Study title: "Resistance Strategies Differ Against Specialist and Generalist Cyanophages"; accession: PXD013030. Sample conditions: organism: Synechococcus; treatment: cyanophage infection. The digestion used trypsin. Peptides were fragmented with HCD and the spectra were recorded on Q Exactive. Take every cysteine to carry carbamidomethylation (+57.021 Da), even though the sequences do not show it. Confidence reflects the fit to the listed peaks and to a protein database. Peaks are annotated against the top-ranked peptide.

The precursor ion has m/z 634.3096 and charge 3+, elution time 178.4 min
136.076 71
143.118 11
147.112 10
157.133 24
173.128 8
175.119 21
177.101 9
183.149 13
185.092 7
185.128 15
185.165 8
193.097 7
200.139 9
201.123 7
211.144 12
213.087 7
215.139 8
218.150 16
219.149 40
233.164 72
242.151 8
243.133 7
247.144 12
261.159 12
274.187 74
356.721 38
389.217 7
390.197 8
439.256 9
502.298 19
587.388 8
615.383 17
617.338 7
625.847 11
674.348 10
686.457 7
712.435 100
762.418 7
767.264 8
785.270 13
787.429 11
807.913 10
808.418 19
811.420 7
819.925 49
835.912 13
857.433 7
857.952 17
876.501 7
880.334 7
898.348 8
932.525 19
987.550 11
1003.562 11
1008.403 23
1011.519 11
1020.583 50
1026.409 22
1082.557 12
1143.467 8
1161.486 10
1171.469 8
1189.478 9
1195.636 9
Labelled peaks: {"y1 +R": 175.119, "y2 +V": 274.187, "y3 +D": 389.217, "y4 +I": 502.298, "y5 +L": 615.383, "y6 +P": 712.435, "y6^2": 356.721, "y8 +GY": 932.525, "y9 +A": 1003.562, "y15^2": 835.912, "b7": 785.270, "b10 +IAG": 1026.409, "b11 +Y": 1189.478, "b2-H2O": 213.087, "b7-H2O": 767.264, "b10-H2O": 1008.403, "b11-H2O": 1171.469, "a11": 1161.486, "internal IA-CO": 157.133, "internal PL-CO": 183.149, "internal IA": 185.128, "internal PL": 211.144, "internal IAG": 242.151, "internal PLID": 439.256, "Imm-Y": 136.076}
Best candidate: ETCESGVIAGYPLIDVR with a sodium ion in place of a proton (+21.982 Da); the site is not settled
Est. probability: 0.90